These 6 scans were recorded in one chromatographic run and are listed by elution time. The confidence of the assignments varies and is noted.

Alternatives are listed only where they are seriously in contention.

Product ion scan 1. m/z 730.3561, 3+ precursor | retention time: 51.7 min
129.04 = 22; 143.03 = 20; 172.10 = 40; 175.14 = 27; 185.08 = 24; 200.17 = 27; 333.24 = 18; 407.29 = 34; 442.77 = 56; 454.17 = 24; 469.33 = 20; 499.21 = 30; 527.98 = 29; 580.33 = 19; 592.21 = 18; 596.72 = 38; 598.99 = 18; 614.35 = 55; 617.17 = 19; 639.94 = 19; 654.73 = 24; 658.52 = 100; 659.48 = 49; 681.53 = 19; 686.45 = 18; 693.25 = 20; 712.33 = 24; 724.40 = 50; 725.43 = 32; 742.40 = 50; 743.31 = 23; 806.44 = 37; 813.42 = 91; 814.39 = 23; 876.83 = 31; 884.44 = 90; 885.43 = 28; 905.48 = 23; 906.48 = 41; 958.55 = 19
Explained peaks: 175.14 -> a2+, 185.08 -> b2-H2O+, 407.29 -> y7++, 442.77 -> y8++, 499.21 -> y4+, 527.98 -> y10++, 596.72 -> b11++, 614.35 -> y5+, 693.25 -> b6+, 742.40 -> y6+, 743.31 -> y6+ isotope, 806.44 -> b7+, 813.42 -> y7+, 814.39 -> y7+ isotope, 876.83 -> y16++, 884.44 -> y8+, 885.43 -> y8+ isotope, 905.48 -> b8+, 958.55 -> y17++
Plausible peptides:
- N[+0.9840]SAYKQIVDDGLAAQDQHSK (fairly high)
PTMs: deamidation on N1 | Precursor error: +3.1 ppm

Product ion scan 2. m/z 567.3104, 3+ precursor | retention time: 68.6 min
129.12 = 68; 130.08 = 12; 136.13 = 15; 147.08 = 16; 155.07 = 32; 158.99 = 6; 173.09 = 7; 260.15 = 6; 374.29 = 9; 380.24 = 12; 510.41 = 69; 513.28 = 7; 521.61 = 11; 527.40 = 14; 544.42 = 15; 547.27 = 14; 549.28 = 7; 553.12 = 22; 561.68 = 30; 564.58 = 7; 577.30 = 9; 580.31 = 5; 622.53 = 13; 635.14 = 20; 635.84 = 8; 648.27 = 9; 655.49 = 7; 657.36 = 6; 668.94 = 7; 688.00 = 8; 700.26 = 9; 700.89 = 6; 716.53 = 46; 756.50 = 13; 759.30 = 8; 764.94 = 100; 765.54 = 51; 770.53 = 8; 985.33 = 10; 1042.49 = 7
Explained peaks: 129.12 -> y1-H2O+, 147.08 -> y1+, 260.15 -> y2+, 374.29 -> y3+, 510.41 -> y14+++, 527.40 -> y5-NH3+ or b5-NH3+, 544.42 -> y5+, 561.68 -> p-H2O+++, 622.53 -> y11++, 657.36 -> y6+, 688.00 -> y12++, 700.26 -> b6+, 716.53 -> y13++, 764.94 -> y14++, 770.53 -> y7+
Plausible peptides:
- [+43.0058]-KPGMSRDDLLGINLK (fairly high)
PTMs: carbamylation on the N-terminus | Precursor error: +0.4 ppm

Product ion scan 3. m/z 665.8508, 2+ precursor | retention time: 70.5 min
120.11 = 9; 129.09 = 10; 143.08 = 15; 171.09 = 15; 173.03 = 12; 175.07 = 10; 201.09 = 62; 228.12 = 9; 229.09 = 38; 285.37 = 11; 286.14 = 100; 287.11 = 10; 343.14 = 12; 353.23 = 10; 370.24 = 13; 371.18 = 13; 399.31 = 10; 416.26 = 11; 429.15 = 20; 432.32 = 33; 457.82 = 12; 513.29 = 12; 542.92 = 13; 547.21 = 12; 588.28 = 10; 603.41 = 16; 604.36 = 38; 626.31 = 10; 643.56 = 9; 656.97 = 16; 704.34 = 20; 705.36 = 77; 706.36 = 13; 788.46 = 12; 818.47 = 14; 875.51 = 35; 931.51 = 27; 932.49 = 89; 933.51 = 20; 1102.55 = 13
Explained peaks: 175.07 -> y1+, 201.09 -> a2+, 229.09 -> b2+, 286.14 -> b3+, 353.23 -> y7++, 371.18 -> a4+, 399.31 -> b4+, 432.32 -> y4+, 513.29 -> b6+, 542.92 -> y12-H2O++, 547.21 -> y5+, 604.36 -> y6+, 626.31 -> b7+, 656.97 -> p-H2O++, 705.36 -> y7+, 706.36 -> y7+ isotope, 818.47 -> y8+, 875.51 -> y9+, 932.49 -> y10+, 933.51 -> y10+ isotope, 1102.55 -> y12+
Plausible peptides:
- DIGLGGLTGN[+0.9840]SGLR (fairly high)
PTMs: deamidation on N10 | Precursor error: -1.3 ppm

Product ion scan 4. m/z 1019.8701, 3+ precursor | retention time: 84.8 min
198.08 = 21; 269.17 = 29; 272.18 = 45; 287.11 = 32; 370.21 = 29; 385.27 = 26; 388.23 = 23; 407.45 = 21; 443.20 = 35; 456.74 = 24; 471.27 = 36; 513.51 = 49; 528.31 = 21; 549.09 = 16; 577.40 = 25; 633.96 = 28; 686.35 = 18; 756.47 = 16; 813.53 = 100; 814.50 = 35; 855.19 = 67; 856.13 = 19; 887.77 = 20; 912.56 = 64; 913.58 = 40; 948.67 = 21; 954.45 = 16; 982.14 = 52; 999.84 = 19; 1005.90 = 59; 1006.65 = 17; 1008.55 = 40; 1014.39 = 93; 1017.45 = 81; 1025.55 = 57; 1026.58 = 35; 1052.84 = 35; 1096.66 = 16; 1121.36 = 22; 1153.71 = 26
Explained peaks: 198.08 -> b2-H2O+, 269.17 -> b3-H2O+, 272.18 -> y2+, 287.11 -> b3+, 370.21 -> b4-H2O+, 385.27 -> y3+, 388.23 -> b4+, 407.45 -> y7++, 456.74 -> y8++, 471.27 -> b5-H2O+, 528.31 -> b6-H2O+, 549.09 -> y10++, 577.40 -> y11++, 633.96 -> y12++, 686.35 -> b8-H2O+, 756.47 -> y6+, 813.53 -> y7+, 814.50 -> y7+ isotope, 855.19 -> y16++, 912.56 -> y8+, 913.58 -> y8+ isotope, 954.45 -> b10+, 1017.45 -> y19++ or b21++, 1025.55 -> b11+ or y9+, 1052.84 -> y20++, 1096.66 -> y10+, 1121.36 -> y21++, 1153.71 -> y11+
Plausible peptides:
- [+43.0058]-ATATTGTGIHAPVQPSEELGAIVGNEKLPR (fairly high)
PTMs: carbamylation on the N-terminus | Precursor error: -0.2 ppm

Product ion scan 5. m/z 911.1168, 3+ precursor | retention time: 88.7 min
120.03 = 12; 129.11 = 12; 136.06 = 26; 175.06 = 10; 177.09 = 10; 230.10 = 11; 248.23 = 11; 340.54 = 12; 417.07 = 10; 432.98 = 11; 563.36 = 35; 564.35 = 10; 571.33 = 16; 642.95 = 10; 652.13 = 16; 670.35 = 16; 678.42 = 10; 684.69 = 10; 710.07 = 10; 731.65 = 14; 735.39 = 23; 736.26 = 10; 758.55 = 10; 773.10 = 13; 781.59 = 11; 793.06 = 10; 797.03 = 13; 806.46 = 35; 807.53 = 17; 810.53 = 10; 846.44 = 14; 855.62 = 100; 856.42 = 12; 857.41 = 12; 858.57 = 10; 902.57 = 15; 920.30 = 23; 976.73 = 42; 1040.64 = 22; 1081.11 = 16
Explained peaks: 120.03 -> imm F, 136.06 -> imm Y, 175.06 -> y1+, 563.36 -> y5+, 564.35 -> y5+ isotope, 678.42 -> y6+, 735.39 -> y7+, 736.26 -> y7+ isotope, 797.03 -> b14++, 806.46 -> y8+, 807.53 -> y8+ isotope, 846.44 -> b15++ or y16-H2O++, 855.62 -> y16++, 920.30 -> y17++, 976.73 -> y18++, 1040.64 -> y19++ or y10+
Plausible peptides:
- TGYSDQQLEPGRFIVSFAGN[+0.9840]TVTSR (fairly high)
PTMs: deamidation on N20 | Precursor error: +1.3 ppm

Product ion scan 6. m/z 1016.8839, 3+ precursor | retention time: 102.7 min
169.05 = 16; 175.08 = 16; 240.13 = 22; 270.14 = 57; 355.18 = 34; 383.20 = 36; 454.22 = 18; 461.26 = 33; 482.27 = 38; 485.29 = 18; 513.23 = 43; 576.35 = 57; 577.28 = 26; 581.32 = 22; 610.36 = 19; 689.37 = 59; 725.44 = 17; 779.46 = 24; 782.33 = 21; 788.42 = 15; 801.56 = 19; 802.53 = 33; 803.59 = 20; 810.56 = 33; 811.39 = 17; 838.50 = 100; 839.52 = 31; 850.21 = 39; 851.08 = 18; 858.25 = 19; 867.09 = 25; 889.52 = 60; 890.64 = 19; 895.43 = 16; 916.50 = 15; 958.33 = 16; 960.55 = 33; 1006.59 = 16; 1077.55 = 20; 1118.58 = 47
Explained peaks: 175.08 -> y1+, 461.26 -> y4+, 576.35 -> y5+, 577.28 -> y5+ isotope, 689.37 -> y6+, 725.44 -> b7+, 801.56 -> y16++ or b17-H2O++, 802.53 -> y7+, 803.59 -> y7+ isotope, 810.56 -> b17++, 838.50 -> b8+, 839.52 -> b8+ isotope, 850.21 -> y17++, 867.09 -> b18++, 889.52 -> y8+, 890.64 -> y8+ isotope, 916.50 -> b19++, 960.55 -> y9+, 1006.59 -> b10+, 1077.55 -> b11+, 1118.58 -> y11+
Plausible peptides:
- GR[+14.0157]PVSLTLPAASGEPGDIVVTGASLLDNTAR (medium)

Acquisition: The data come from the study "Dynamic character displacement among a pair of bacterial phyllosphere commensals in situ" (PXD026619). Organisms in this study: Rhizobium sp. Leaf68 and Sphingomonas sp. Leaf257. The enzyme used for digestion was trypsin. Peptides were fragmented with HCD and the spectra were recorded on Orbitrap Fusion. Fragment tolerance: 0.5 m/z.